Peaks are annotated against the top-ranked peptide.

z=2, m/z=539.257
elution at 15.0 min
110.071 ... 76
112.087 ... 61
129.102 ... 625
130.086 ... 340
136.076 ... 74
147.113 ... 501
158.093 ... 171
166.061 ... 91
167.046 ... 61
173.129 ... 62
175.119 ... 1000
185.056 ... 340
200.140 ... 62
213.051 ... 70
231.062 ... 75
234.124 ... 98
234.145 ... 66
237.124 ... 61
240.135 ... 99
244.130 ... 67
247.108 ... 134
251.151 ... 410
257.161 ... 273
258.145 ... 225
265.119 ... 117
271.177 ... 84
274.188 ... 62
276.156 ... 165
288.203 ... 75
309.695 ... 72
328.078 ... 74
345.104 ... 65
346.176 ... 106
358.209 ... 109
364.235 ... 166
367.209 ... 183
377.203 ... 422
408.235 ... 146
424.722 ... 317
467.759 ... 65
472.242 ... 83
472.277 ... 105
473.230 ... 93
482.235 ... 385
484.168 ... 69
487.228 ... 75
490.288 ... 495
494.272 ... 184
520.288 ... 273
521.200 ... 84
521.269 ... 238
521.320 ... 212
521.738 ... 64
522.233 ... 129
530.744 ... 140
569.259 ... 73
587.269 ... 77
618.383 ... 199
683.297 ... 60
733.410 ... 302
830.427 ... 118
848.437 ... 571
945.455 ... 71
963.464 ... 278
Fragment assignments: 147.11 y1 | 276.16 y2 | 377.20 y3 | 490.29 y4 | 618.38 y5 | 309.70 y5++ | 733.41 y6 | 367.21 y6++ | 848.44 y7 | 424.72 y7++ | 963.46 y8 | 482.24 y8++ | 345.10 b3 | 129.10 y1-H2O | 130.09 y1-NH3 | 258.15 y2-H2O | 472.28 y4-H2O | 830.43 y7-H2O | 945.46 y8-H2O | 473.23 y8-H2O++ | 213.05 b2-NH3 | 328.08 b3-NH3 | 683.30 b6-H2O | 530.74 parent-NH3++ | 231.06 int. DD | 244.13 int. DK | 472.24 int. DDKL
Putative peptide: NDDDKLTEK
ID confidence: confident
Theoretical neutral mass: 1076.4986 Da
Backbone bonds with an ion: 8 of 8
Source protein: Recoverin (RCVRN, P35243)
Residues: 162-170
Observed mass: 1076.499 Da

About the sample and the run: Taxon: Homo sapiens. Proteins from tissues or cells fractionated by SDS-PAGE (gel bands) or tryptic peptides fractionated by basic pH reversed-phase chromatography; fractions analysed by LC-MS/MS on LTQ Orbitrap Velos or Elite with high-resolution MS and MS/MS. Recorded for this sample: clinical group: histologically normal; time: adult; material: retina; extract: SDS-PAGE gel protein fractionation; method: gel fractionation, LTQ Orbitrap Elite; fraction: 20. Enzyme used for proteolysis: trypsin. MS/MS fragmentation: HCD.